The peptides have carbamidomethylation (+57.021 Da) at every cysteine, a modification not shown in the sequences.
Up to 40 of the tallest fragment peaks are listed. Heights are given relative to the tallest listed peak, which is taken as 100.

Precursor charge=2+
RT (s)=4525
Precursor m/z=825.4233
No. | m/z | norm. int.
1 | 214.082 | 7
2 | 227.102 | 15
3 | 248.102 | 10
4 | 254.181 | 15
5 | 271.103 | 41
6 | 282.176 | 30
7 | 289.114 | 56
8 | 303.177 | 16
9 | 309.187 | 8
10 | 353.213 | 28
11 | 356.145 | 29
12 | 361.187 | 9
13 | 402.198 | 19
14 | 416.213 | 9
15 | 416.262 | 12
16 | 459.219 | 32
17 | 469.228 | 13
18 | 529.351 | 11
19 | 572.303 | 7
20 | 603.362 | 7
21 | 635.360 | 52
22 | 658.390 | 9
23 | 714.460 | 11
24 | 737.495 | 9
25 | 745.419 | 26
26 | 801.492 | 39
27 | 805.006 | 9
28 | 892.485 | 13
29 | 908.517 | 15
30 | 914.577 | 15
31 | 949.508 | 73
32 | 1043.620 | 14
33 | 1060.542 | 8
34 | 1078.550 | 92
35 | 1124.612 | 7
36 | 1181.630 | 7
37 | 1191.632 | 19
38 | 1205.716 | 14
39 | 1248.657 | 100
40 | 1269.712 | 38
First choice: (carb)-STGIGIEGFSELIQR - 99%
PTMs: carbamylation on the N-terminus | Molecular formula: C71H116N20O25 | Bond coverage: 10 of 14 | Order not shown by the fragments: S1-G3, E11-L12, Q14-R15
Interpreted peaks:
- 303.177: y2
- 416.262: y3
- 658.390: y5
- 745.419: y6
- 892.485: y7
- 949.508: y8
- 1078.550: y9
- 1191.632: y10
- 1248.657: y11
- 289.114: b3
- 402.198: b4
- 459.219: b5
- 572.303: b6
- 1060.542: y9-H2O
- 214.082: b2-H2O
- 271.103: b3-H2O

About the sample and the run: Material from Homo sapiens was analysed. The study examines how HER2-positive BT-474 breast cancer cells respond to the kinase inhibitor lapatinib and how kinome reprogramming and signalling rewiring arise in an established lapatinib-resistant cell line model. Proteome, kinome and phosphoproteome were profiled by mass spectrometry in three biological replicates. Proteins were cut into peptides with trypsin. The experiment used HCD for fragmentation.